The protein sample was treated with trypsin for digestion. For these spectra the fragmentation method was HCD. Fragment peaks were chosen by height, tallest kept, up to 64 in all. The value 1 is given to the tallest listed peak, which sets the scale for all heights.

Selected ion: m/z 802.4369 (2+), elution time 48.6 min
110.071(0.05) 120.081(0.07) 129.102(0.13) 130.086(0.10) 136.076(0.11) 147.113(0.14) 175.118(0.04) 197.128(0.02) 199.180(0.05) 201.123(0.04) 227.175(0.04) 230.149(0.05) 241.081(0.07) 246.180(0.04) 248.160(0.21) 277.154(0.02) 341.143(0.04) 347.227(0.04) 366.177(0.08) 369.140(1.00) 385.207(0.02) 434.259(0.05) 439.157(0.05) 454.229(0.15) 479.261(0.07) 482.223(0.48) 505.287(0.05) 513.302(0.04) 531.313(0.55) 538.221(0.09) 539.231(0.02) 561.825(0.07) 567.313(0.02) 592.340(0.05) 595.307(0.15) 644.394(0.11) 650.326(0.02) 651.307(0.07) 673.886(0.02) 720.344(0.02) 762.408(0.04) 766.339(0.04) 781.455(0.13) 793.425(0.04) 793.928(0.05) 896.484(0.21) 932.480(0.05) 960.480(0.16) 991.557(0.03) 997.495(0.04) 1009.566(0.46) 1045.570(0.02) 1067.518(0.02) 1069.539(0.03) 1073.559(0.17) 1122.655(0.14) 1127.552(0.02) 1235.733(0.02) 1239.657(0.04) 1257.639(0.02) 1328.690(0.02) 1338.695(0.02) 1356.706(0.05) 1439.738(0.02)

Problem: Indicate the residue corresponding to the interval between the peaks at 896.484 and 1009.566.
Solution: The separation is 113.082, consistent with leucine or isoleucine (L/I) at residue mass 113.084.

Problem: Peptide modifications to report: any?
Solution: Yes, it is modified: cyclisation to pyroglutamate on the N-terminus.

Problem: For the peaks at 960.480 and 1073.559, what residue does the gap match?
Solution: That is a gap of 113.079, so it matches leucine or isoleucine (L/I) (residue mass 113.084).

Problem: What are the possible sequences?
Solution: (pyro)-QEQLILDHLPSVTK - 99%

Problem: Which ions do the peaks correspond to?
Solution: 147.113 y1+ | 248.160 y2+ | 347.227 y3+ | 434.259 y4+ | 531.313 y5+ | 644.394 y6+ | 781.455 y7+ | 896.484 y8+ | 1009.566 y9+ | 505.287 y9++ | 1122.655 y10+ | 561.825 y10++ | 1235.733 y11+ | 241.081 b2+ | 369.140 b3+ | 482.223 b4+ | 595.307 b5+ | 960.480 b8+ | 1073.559 b9+ | 1257.639 b11+ | 1356.706 b12+ | 129.102 y1-H2O+ | 130.086 y1-NH3+ | 230.149 y2-H2O+ | 513.302 y5-H2O+ | 991.557 y9-H2O+ | 673.886 y12-NH3++ | 1338.695 b12-H2O+ | 1439.738 b13-H2O+ | 341.143 a3+ | 454.229 a4+ | 567.313 a5+ | 932.480 a8+ | 1045.570 a9+ | 793.425 precursor-H2O++ | 793.928 precursor-NH3++ | 199.180 int(LI-CO) | 201.123 int(VT) | 227.175 int(LI) | 366.177 int(LDH) | 385.207 int(PSVT) | 479.261 int(ILDH) | 110.071 Imm-H

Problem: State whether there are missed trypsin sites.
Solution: No missed sites.

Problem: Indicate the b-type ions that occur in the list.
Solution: b2, b3, b4, b5, b8, b9, b11 and b12.